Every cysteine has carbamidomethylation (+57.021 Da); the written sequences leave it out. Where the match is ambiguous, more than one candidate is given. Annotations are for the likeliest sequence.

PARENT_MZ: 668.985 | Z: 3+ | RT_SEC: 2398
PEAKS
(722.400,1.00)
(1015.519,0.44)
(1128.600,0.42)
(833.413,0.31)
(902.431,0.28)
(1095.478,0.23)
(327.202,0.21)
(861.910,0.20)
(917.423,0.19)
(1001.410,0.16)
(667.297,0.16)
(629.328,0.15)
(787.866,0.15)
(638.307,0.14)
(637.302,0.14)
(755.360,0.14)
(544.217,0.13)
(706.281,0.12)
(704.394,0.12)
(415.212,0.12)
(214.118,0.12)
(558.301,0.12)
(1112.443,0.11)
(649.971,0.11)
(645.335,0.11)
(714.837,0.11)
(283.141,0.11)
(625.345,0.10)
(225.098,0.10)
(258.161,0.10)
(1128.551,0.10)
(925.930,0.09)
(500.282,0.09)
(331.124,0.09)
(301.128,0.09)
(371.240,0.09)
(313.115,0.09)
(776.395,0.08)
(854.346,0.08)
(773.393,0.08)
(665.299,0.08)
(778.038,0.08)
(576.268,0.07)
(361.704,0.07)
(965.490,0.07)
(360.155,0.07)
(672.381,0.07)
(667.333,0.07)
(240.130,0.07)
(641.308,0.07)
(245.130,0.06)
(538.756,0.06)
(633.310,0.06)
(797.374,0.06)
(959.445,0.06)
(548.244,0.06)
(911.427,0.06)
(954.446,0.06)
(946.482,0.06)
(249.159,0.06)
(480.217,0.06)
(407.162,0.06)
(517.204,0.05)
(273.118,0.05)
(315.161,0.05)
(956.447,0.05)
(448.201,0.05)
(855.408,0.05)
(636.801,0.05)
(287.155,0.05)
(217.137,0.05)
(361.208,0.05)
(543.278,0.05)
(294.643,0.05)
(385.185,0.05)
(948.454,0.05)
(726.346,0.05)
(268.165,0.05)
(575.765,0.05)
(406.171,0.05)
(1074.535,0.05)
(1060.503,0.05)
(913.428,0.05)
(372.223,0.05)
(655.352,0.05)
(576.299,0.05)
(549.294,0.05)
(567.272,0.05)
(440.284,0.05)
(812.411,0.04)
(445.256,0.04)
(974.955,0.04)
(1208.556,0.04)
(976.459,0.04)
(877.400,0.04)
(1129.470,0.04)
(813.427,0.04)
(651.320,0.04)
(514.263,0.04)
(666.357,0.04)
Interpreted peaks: 283.141 -> b3 | 361.704 -> y6++ | 415.212 -> y3 | 445.256 -> internal PPLH | 448.201 -> internal FYH | 544.217 -> internal HYQD | 575.765 -> b9-H2O++ | 576.299 -> internal PPLHM | 625.345 -> y5 | 633.310 -> y10++ | 714.837 -> y11++ | 722.400 -> y6 | 855.408 -> b14-H2O++ | 861.910 -> y13++ | 877.400 -> b7 | 917.423 -> y14-NH3++ | 925.930 -> y14++ | 948.454 -> y8-NH3 | 965.490 -> y8 | 1128.551 -> y9
Potential peptides: {"GPQFFYHYQDPPLHMK": "99%"}
Modified residues: none
Elemental formula: C96H129N23O23S
Calculated monoisotopic mass: 2003.9352 Da
Cleavages seen: 9 of 15
Cleavage: one end was not made by the enzyme
Residues whose order the peaks leave open: G1-P2, Q9-D10, P12-L13, H14-K16

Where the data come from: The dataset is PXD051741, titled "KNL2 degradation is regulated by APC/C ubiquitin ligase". The sample derives from Arabidopsis thaliana. The sample: extract: IgG bead affinity purification, in-gel tryptic digest. Digestion protease: trypsin. MS/MS acquired on maXis.